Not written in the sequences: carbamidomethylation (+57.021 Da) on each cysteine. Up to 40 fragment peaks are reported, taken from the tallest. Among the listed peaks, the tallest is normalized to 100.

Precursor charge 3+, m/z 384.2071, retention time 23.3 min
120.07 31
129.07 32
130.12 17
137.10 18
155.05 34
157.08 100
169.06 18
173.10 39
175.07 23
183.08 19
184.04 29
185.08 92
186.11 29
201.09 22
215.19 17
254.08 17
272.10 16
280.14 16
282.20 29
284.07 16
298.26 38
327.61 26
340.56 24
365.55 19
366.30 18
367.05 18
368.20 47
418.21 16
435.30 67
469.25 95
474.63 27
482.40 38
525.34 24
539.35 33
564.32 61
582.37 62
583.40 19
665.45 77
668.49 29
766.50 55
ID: ALEATTEHIR[Label:13C(6)15N(4)] - 0.99
Precursor mass error: -2.0 ppm | Explained intensity: 37% | Bond coverage: 5 of 9 | Protein match: Talin-1 (TLN1, Q9Y490) | Taxon: Homo sapiens | Observed mass: 1149.599 Da | Order not shown by the fragments: A1-A4, I9-R10
Peak identities:
157.08,a2
185.08,y1 or b2
280.14,y7^3 or y2-18
298.26,y2
418.21,y3-17 or b8-18^2
435.30,y3
564.32,y4
665.45,y5
766.50,y6

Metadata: The specimen is from Homo sapiens. Sample conditions: strain: HEK293 Flp-In T-REx; material: whole cell lysate; medium: SILAC DMEM high glucose with 10% dialyzed FBS; time: 72 h after siRNA transfection; silac mix: TRABD siRNA versus non-targeting siRNA. Digestion: trypsin. Recorded with HCD fragmentation (instrument: Orbitrap Ascend). Fragments were measured at unit resolution, so match them within 0.5 m/z.